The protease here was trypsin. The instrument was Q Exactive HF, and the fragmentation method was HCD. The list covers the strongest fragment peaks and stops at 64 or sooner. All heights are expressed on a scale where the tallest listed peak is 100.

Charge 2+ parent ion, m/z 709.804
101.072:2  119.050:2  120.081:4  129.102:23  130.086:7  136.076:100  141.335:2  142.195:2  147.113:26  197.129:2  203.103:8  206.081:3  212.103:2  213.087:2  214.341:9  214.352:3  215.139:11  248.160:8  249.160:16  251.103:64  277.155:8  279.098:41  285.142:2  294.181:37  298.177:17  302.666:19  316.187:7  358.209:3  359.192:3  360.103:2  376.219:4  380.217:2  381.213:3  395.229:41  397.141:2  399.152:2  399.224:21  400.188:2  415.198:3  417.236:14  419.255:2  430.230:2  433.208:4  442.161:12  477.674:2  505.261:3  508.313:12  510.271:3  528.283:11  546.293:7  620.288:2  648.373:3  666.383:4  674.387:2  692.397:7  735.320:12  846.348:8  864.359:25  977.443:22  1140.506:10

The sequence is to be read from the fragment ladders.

Precursor neutral mass is 1417.593 Da (m/z 709.804, charge state 2+).

y ions read from the C-terminal end; the starting point is water plus a proton (19.018):
y1 147.113: +128.095 = K
y2 248.160: +101.047 = T
y3 376.219: +128.059 = Q
y4 505.261: +129.042 = E
y5 620.288: +115.027 = D
y6 735.320: +115.032 = perhaps D
y7 864.359: +129.039 = E
y8 977.443: +113.084 = L/I
y9 1140.506: +163.063 = Y
From the end of the y ladder to the whole peptide (MH+): 278.09 = a gap that could be D + Y, or F + M, or M + M(+15.99)

Here is the b series, read from the N-terminus and starting from a proton (1.007):
b2 279.098: +278.091 = a gap that could be D + Y, or F + M, or M + M(+15.99)
b3 442.161: +163.063 = Y

Reading, N- to C-terminus: [278.091 Da]YLE[115.032 Da]DEQTK (unresolved stretches are given as masses). Read L as L or I.

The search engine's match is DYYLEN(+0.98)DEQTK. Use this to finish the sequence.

278.091 = DY (calculated 278.090)
115.032 = N(+0.98) (calculated 115.027)
Peptide mass: 1417.589 Da (calculated).

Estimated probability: 99%
Peak labels:
- y1, 147.11
- y2, 248.16
- y3, 376.22
- y4, 505.26
- y5, 620.29
- y6, 735.32
- y7, 864.36
- y8, 977.44
- y9, 1140.51
- b2, 279.10
- b3, 442.16
- y1-H2O, 129.10
- y1-NH3, 130.09
- y3-H2O, 358.21
- y3-NH3, 359.19
- y7-H2O, 846.35
- a2, 251.10
- int. YL-CO, 249.16
- int. YL, 277.16
- int. EN(+0.98)D, 360.10
- imm(Q), 101.07
- imm(Y), 136.08